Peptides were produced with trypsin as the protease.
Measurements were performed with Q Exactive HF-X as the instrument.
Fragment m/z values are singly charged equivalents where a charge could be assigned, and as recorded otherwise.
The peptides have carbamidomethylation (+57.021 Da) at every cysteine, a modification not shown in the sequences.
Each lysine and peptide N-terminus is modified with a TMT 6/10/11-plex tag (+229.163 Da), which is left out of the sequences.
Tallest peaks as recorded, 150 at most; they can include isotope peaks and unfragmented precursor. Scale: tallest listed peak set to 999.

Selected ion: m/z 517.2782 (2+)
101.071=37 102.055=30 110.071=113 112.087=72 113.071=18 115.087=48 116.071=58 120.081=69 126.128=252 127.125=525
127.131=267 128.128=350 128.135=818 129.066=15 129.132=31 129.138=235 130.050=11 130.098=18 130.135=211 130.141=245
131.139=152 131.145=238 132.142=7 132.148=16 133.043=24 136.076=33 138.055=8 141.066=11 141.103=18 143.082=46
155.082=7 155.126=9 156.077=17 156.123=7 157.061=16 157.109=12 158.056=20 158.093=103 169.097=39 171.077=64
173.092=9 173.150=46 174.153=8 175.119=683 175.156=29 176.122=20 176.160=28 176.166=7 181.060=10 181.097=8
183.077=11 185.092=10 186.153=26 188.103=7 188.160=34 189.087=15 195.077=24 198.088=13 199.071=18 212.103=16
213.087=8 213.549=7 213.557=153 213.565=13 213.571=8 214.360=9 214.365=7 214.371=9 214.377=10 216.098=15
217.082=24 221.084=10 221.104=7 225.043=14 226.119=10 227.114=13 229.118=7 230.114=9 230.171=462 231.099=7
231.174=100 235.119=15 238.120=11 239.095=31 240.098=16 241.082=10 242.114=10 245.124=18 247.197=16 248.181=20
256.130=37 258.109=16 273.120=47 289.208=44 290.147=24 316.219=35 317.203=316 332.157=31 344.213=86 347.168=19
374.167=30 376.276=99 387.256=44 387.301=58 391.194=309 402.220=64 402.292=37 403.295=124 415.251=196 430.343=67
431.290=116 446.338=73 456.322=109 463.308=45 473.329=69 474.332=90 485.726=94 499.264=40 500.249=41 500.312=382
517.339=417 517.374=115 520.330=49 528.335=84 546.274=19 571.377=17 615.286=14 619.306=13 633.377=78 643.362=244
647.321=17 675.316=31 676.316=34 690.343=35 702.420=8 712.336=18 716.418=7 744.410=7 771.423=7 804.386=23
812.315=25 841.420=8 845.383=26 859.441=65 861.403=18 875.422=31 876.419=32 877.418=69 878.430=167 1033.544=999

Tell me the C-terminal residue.
R, that is, arginine.

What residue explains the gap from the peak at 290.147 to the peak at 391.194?
A residue mass of 101.048, that of threonine (T), matches the observed gap of 101.047.

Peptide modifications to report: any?
No modifications to list.

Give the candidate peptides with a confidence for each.
NAIDTDR (95%)

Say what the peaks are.
112.087 is R-NH3 immonium; 126.128 is tag reporter; 127.125 is tag reporter; 127.131 is tag reporter; 128.128 is tag reporter; 128.135 is tag reporter; 129.132 is tag reporter; 129.138 is tag reporter; 130.135 is tag reporter; 130.141 is tag reporter; 131.139 is tag reporter; 131.145 is tag reporter; 132.142 is tag reporter iso1; 132.148 is tag reporter iso1; 157.109 is y1-H2O+; 158.093 is y1-NH3+; 175.119 is y1+; 176.122 is y1+ iso1; 230.171 is tag ion; 231.174 is tag ion iso1; 273.120 is y2-NH3+; 290.147 is y2+; 316.219 is a1+; 344.213 is b1+; 374.167 is y3-NH3+; 387.256 is a2+; 391.194 is y3+; 415.251 is b2+; 528.335 is b3+; 619.306 is y5+; 643.362 is b4+; 690.343 is y6+; 716.418 is a5+; 744.410 is b5+; 841.420 is b6-H2O+; 859.441 is b6+; 1033.544 is precursor+

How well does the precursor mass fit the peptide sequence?
theoretical_mz=517.2774; error=+1.5 ppm.